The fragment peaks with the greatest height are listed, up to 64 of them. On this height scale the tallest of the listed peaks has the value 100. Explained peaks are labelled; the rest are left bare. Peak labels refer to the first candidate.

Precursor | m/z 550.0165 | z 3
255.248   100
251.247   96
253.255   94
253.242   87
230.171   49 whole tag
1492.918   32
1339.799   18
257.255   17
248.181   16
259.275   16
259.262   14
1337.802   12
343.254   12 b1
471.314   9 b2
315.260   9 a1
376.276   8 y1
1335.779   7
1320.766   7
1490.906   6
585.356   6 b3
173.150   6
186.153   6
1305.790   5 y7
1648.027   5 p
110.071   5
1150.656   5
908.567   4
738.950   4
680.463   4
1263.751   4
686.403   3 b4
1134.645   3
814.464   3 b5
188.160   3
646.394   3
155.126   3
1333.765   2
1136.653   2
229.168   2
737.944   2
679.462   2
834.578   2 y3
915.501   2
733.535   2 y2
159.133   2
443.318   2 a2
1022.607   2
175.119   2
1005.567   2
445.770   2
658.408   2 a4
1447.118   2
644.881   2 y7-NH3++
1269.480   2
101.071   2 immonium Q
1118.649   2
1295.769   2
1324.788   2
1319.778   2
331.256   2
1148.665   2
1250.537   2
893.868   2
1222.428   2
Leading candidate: [TMT6plex]-LQNTQTK[TMT6plex]K[TMT6plex] (highly likely)
Mass error: -0.7 ppm
Bonds covered: 7 of 7
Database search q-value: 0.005
Order not fixed by the main ion series: none

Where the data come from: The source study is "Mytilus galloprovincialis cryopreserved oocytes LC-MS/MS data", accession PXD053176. The sample material stems from Mytilus galloprovincialis. Experimental condition: material: oocytes; multiplexed conditions: seawater control, DMSO 1.5 M, ethylene glycol 1.5 M, each cryoprotectant with flash freezing or monitored slow freezing; fraction: 8. The proteins had been digested by trypsin. Tandem mass spectra were obtained on LTQ Orbitrap Elite.